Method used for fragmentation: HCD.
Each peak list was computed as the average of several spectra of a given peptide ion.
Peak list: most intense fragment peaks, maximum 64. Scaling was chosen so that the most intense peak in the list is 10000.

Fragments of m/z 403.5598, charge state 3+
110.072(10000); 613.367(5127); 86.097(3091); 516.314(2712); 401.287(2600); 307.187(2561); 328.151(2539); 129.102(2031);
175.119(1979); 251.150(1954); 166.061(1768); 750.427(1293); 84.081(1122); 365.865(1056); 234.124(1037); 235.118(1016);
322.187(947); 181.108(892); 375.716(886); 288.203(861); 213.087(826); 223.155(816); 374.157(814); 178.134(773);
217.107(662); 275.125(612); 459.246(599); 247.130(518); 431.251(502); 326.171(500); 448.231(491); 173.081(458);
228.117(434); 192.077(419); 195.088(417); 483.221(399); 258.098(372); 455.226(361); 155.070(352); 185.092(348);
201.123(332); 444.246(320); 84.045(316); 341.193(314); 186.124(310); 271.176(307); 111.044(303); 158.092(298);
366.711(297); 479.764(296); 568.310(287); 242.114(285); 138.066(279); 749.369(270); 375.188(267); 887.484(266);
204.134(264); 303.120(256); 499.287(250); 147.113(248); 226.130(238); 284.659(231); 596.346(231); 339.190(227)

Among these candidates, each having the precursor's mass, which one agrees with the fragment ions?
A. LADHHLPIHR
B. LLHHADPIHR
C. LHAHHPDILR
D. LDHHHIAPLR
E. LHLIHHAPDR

C, LHAHHPDILR.

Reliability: 0.99
Peak identities: 86.097 is imm L/I; 110.072 is imm H; 158.092 is y1-NH3; 175.119 is y1; 185.092 is internal PD-CO; 213.087 is internal PD; 223.155 is a2; 235.118 is internal HP; 247.130 is internal HH-CO; 251.150 is b2; 271.176 is y2-NH3; 275.125 is internal HH; 288.203 is y2; 307.187 is y5^2+; 322.187 is b3; 326.171 is internal PDI; 365.865 is y9^3+; 366.711 is y6-H2O^2+; 375.716 is y6^2+; 401.287 is y3; 431.251 is a4; 444.246 is y7^2+; 459.246 is b4; 479.764 is y8^2+; 483.221 is internal HAHH; 499.287 is y4-NH3; 516.314 is y4; 596.346 is y5-NH3; 613.367 is y5; 750.427 is y6; 887.484 is y7